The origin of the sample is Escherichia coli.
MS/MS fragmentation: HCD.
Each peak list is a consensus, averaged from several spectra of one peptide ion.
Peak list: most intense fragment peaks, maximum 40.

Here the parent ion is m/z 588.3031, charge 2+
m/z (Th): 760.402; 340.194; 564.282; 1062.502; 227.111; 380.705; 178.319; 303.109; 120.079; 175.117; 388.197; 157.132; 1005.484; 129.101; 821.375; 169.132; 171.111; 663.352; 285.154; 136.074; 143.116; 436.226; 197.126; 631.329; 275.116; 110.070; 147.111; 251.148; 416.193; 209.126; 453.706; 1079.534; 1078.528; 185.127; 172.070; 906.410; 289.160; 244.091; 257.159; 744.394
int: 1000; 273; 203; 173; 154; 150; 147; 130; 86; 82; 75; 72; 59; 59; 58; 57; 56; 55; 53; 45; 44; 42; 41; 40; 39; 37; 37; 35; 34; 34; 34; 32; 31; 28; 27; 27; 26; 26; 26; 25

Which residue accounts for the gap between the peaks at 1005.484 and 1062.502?
The match is glycine (G): gap 57.018, residue mass 57.021.

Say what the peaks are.
120.079 (imm(F)); 143.116 (a2); 169.132 (PV-CO internal); 171.111 (b2); 172.070 (GGG internal); 175.117 (y1); 197.126 (PV internal); 257.159 (a4); 285.154 (b4); 289.160 (y3); 303.109 (GGGM internal); 380.705 (y8++); 388.197 (a5); 416.193 (b5); 436.226 (y4); 564.282 (y6); 663.352 (y7); 760.402 (y8); 1005.484 (y11); 1062.502 (y12)

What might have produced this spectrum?
IGGGMPVGAFGGR (confidence 0.99)

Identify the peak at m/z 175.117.
m/z 175.117 is labelled y1, which refers to the last residue (R), charge 1+.

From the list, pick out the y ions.
y1, y3, y4, y6, y7, y8, y11 and y12.